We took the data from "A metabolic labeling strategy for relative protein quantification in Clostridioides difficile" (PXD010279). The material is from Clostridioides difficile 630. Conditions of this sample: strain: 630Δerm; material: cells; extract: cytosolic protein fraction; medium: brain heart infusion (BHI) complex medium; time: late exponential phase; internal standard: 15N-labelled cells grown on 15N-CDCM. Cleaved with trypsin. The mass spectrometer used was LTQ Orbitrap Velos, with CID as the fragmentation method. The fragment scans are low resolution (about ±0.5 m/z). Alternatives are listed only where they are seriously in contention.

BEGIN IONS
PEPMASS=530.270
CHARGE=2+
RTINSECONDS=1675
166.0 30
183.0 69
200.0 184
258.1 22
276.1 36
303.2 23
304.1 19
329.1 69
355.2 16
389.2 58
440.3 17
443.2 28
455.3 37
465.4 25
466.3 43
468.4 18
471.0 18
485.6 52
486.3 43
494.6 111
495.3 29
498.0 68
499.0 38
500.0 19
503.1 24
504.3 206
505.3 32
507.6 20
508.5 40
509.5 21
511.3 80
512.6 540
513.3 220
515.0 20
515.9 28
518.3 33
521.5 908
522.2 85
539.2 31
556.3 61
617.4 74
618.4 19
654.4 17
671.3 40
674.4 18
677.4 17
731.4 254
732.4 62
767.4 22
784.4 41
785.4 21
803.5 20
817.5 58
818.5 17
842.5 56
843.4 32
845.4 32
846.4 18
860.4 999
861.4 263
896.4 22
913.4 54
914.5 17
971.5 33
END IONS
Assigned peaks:
183.0 b2-NH3
200.0 b2
258.1 y2-H2O
276.1 y2
329.1 b3
389.2 y3
443.2 b4
486.3 y4-H2O
494.6 y8^2
504.3 y4
505.3 y4 13C
521.5 parent-H2O^2
522.2 parent-NH3^2
539.2 b5-NH3
556.3 b5
617.4 y5
618.4 y5 13C
671.3 b6
731.4 y6
732.4 y6 13C
767.4 b7-NH3
784.4 b7
785.4 b7 13C
842.5 y7-H2O
860.4 y7
861.4 y7 13C
896.4 b8-NH3
913.4 b8
914.5 b8 13C
971.5 y8-NH3
Rank 1: AQENIDLEK, 99%
Modified residues: none
Molecular formula: C44H74N12O18
Theoretical neutral mass: 1058.5244 Da
Source protein: Signal recognition particle protein (ffh, Q18BB4)
Location: 307-315
Species: Clostridioides difficile
Measured neutral mass: 1058.525 Da
Order not shown by the fragments: none